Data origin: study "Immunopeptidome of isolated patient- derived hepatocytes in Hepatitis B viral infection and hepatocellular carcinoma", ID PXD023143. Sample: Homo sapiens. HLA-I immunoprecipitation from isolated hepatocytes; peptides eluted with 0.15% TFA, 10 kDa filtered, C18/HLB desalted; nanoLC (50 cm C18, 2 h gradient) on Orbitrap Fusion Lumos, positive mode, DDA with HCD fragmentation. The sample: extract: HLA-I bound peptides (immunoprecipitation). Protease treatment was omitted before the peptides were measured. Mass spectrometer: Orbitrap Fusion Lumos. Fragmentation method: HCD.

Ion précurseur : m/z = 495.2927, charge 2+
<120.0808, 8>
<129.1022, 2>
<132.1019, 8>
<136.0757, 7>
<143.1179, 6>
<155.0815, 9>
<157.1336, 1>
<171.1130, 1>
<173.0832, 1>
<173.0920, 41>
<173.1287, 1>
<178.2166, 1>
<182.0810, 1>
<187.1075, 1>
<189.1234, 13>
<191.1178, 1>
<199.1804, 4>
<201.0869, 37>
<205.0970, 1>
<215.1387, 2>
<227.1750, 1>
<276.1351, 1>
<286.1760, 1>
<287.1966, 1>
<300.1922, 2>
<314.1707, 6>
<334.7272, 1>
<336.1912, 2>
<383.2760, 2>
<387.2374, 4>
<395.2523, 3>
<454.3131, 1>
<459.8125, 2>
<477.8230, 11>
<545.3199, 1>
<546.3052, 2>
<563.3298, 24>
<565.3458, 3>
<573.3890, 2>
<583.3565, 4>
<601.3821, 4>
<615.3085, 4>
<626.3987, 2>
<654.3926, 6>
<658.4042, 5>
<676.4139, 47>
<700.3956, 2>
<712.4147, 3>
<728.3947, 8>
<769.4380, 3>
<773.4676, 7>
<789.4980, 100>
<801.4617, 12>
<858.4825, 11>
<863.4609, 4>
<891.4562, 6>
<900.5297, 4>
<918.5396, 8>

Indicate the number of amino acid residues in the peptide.
Its length is 9 residues.

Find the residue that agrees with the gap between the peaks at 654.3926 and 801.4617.
The spacing comes out at 147.0691. That corresponds to phenylalanine (F), residue mass 147.0684.

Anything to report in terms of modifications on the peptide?
No modifications to list.

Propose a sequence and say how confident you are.
AELIRAFGL (very high)

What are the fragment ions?
y1 = 132.1019, y2 = 189.1234, y3 = 336.1912, y5 = 563.3298, y6 = 676.4139, y7 = 789.4980, y7²⁺ = 395.2523, y8 = 918.5396, b2 = 201.0869, b3 = 314.1707, b5 = 583.3565, b6 = 654.3926, b7 = 801.4617, b8 = 858.4825, y2-H2O = 171.1130, y5-NH3 = 546.3052, y8-H2O = 900.5297, b5-H2O = 565.3458, a2 = 173.0920, a3 = 286.1760, a6 = 626.3987, a7 = 773.4676, int(LI-CO) = 199.1804, int(FG) = 205.0970, int(LI) = 227.1750, int(AFG) = 276.1351, int(LIR) = 383.2760, int(LIRA) = 454.3131, immonium F = 120.0808

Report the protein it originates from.
Protein LMBR1L (LMBR1L, Q6UX01), residues 461 to 469.

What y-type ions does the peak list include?
y1, y2, y3, y5, y6, y7 and y8.

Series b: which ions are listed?
b2, b3, b5, b6, b7 and b8.